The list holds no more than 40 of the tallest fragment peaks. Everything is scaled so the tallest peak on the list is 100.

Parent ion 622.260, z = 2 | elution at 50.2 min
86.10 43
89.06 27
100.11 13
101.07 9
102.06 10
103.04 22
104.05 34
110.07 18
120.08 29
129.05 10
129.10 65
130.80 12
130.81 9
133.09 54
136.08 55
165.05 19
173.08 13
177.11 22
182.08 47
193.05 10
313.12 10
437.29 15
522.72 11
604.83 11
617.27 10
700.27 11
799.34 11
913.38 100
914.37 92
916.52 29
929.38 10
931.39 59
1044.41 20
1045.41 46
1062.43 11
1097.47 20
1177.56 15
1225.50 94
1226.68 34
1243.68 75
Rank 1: QADMRDVDMY - high
Formula: C50H78N14O19S2
Explained intensity: 44%
Backbone bonds with an ion: 4 of 9
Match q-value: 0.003
Taxon: Homo sapiens
Stretches of unproven order: Q1-A2, M4-D8
Peak labels:
86.10 43 n/a
89.06 27 n/a
100.11 13 n/a
101.07 9 a1
102.06 10 n/a
103.04 22 n/a
104.05 34 immonium M
110.07 18 n/a
120.08 29 n/a
129.05 10 n/a
129.10 65 n/a
130.80 12 n/a
130.81 9 n/a
133.09 54 n/a
136.08 55 immonium Y
165.05 19 n/a
173.08 13 n/a
177.11 22 n/a
182.08 47 y1
193.05 10 n/a
313.12 10 y2
437.29 15 n/a
522.72 11 y8^2+
604.83 11 n/a
617.27 10 n/a
700.27 11 b6-NH3
799.34 11 b7-NH3
913.38 100 b8-H2O
914.37 92 b8-NH3
916.52 29 n/a
929.38 10 y7
931.39 59 b8
1044.41 20 y8
1045.41 46 b9-NH3
1062.43 11 b9
1097.47 20 n/a
1177.56 15 n/a
1225.50 94 n/a
1226.68 34 n/a
1243.68 75 n/a

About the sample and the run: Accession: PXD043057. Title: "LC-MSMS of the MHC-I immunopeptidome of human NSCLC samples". Organism of origin: Homo sapiens. Conditions of this sample: material: lung tumor tissue; clinical group: non-small cell lung carcinoma; extract: MHC class I immunoprecipitation (W6/32), eluted peptides. Was there a digestion step? No, the peptides were measured without protease treatment. Spectrometer: orbitrap.